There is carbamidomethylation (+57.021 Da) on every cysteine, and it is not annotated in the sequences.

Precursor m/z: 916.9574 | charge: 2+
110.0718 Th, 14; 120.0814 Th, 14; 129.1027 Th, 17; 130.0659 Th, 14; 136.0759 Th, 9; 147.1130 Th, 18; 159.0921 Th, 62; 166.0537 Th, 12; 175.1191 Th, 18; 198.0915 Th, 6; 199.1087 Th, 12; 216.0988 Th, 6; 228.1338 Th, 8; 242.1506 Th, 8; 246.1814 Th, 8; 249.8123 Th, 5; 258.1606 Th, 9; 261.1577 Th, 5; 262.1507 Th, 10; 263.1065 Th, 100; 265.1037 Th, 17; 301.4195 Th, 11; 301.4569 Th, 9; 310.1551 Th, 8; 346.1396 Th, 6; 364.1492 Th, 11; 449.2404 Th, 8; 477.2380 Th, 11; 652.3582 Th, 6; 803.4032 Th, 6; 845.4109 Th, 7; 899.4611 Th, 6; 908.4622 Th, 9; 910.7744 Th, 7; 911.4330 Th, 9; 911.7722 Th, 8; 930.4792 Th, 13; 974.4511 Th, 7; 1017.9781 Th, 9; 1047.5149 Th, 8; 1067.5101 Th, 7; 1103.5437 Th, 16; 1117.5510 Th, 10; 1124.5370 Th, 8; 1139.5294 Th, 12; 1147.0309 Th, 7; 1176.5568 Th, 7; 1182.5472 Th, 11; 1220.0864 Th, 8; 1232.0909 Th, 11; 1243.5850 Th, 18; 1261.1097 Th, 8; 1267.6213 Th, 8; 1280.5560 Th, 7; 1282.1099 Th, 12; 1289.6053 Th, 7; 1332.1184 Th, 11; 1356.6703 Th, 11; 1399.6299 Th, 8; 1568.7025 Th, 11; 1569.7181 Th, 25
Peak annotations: 1569.7181 b(13)-H2O, 1243.5850 y(10), 147.1130 y(1), 129.1027 y(1)-H2O, 120.0814 imm. F, 364.1492 b(3), 1356.6703 y(11), 477.2380 b(4), 136.0759 imm. Y, 246.1814 y(2), 449.2404 a(4), 346.1396 b(3)-H2O, 652.3582 y(5)
Top candidate: FTDILNSFNEKYDVK
Reliability: 0.90
Calculated mass: 1831.8992 Da
Precursor error: +0.6 ppm
Explained intensity: 22%
Bond coverage: 6 of 14
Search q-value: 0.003
Taxon: Danio rerio
Residues whose order the peaks leave open: F1-D3, N6-E10, K11-D13

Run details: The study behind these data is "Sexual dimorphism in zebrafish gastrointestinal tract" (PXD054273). Material from Danio rerio was analysed. Sample details: material: gastrointestinal tract. The proteins underwent trypsin digestion. The instrument in this experiment was Q Exactive HF; ions were fragmented by HCD.